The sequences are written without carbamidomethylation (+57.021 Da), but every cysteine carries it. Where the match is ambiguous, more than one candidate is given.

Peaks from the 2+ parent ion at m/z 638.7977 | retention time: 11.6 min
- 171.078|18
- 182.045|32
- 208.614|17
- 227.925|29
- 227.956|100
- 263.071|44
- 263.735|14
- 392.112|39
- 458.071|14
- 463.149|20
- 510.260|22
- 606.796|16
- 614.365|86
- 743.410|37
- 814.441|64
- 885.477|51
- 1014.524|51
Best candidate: DM[Oxidation]EAAEPVRDK, 0.99
Formula: C51H85N15O21S
Precursor mass error: +3.4 ppm
Intensity explained: 62%
Protein: long-chain-fatty-acid--CoA ligase (Slc27a5, G5B3G7)
Location: 470-480
Precursor neutral mass: 1275.581 Da
Termini: one end was not made by the enzyme
Residues whose order the peaks leave open: D1-M2, P7-K11
Labelled peaks:
263.071  b2
392.112  b3
463.149  b4
606.796  parent-CH4SO++
614.365  y5
743.410  y6
814.441  y7
885.477  y8
1014.524  y9

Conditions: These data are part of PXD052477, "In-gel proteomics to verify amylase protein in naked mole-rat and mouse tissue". The study's record names Mus musculus and Heterocephalus glaber. Sample conditions: extract: in-gel tryptic digest. Digestion enzyme: trypsin. Fragment spectra were generated by HCD and measured on Orbitrap Exploris 480.